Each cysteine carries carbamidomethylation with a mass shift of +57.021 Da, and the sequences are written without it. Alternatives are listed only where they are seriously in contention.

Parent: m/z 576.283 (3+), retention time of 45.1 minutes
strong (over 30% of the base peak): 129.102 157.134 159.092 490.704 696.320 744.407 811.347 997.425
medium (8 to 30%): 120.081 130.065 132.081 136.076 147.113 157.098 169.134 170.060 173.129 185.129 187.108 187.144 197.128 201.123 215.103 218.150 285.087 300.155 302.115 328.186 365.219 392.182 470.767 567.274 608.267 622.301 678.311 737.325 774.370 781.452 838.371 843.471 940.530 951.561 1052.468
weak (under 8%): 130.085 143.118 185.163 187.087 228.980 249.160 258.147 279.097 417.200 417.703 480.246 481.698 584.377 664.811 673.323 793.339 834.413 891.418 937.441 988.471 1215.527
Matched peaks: y1 = 147.113, y5 = 622.301, y6 = 737.325, y7 = 838.371, y8 = 937.441, y9 = 1052.468, y10 = 1215.527, y10++ = 608.267, y11++ = 664.811, b2 = 185.129, b3 = 300.155, y1-H2O = 129.102, y1-NH3 = 130.085, y6-CH4SO = 673.323, y7-CH4SO = 774.370, y9-CH4SO = 988.471, a2 = 157.134, Imm-Y = 136.076
Potential peptides: {"ALDVIYDVTN[Deamidated]GDM[Oxidation]RK": "98%"}
Order taken from the database: A1-L2, G11-R14

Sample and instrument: Sample conditions: organism: Metallosphaera javensis; material: whole cells; treatment: none (host monoculture). Peptides were generated by digestion with trypsin. Acquired on Orbitrap Exploris 480 with HCD.